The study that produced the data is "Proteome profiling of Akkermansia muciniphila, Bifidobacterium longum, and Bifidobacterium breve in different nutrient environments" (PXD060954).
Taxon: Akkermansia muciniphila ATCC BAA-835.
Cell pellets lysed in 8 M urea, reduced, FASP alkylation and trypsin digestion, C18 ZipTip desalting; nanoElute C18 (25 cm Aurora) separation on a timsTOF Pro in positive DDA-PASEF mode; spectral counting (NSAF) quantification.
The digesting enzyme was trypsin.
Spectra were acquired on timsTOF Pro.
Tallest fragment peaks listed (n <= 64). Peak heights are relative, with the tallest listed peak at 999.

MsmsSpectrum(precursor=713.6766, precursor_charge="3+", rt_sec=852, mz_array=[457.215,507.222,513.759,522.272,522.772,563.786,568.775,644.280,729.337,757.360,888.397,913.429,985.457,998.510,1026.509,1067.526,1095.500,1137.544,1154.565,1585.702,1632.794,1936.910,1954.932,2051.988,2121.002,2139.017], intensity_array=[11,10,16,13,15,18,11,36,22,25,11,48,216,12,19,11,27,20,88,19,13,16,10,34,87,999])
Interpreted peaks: 507.22 = y(4); 644.28 = y(5) +H; 757.36 = y(6) +L; 888.40 = y(7) +M; 985.46 = y(8) +P; 1585.70 = y(13); 1954.93 = y(16) +QLK; 2051.99 = y(17) +P; 913.43 = b(8); 457.22 = b(8)++; 1026.51 = b(9) +L; 513.76 = b(9)++; 1154.57 = b(10) +Q; 1632.79 = b(14); 1095.50 = y(9)-H2O; 1936.91 = y(16)-H2O; 1137.54 = b(10)-NH3; 568.78 = b(10)-H2O++; 998.51 = a(9); 2139.02 = precursor
Possible identities:
  SPQLKDDELQPMLHC(+57.02)AEK [confident, 99%]
Mods: carbamidomethylation on C15; Calculated mass: 2138.0136 Da; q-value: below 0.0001; Measured neutral mass: 2138.008 Da; Residues the ladder does not order: Q3-K5, D6-E8, C15-K18